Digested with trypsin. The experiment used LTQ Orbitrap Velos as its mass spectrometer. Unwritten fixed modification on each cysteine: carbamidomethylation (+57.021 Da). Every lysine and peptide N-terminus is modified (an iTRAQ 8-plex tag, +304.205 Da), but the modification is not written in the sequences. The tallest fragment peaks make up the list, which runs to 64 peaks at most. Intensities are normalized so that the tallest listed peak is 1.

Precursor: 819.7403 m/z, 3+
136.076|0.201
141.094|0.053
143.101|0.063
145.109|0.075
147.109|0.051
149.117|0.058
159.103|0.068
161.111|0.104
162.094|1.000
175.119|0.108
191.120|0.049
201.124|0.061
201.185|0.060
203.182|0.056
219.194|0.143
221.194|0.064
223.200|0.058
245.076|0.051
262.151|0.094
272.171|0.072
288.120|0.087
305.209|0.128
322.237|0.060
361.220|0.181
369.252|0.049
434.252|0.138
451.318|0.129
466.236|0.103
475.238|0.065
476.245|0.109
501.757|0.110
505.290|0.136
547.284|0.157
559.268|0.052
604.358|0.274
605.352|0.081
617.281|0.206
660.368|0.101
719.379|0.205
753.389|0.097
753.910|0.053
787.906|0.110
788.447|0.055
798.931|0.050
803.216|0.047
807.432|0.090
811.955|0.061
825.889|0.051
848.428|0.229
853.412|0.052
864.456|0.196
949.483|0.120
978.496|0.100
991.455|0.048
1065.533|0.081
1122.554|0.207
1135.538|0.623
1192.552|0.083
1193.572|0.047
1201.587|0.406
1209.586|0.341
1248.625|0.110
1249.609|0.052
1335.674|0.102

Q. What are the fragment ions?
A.
ion	m/z
y1+	175.12
y2+	262.15
y3+	361.22
y4+	476.25
y5+	547.28
y6+	660.37
y7+	807.43
y8+	864.46
y9+	978.50
y10+	1065.53
y11+	1122.55
y12+	1209.59
b1+	434.25
b2+	505.29
b3+	604.36
b4+	719.38
b5+	848.43
b6+	949.48
b8+	1135.54
b9+	1248.63
b10+	1335.67
y12-NH3+	1192.55
internal-IS	201.12
internal-DE	245.08
internal-TAD	288.12

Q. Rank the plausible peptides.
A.
#1 EAVDETADISGSNGFLADVSR - almost certain

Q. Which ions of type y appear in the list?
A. y1, y2, y3, y4, y5, y6, y7, y8, y9, y10, y11 and y12.

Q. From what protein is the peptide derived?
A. DUF1731 domain-containing protein (PTTT1_LOCUS2606, A0A8J9TD36), residues 78 to 98.

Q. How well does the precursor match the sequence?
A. Using the theoretical m/z of 819.7397, one obtains an error of +0.7 ppm.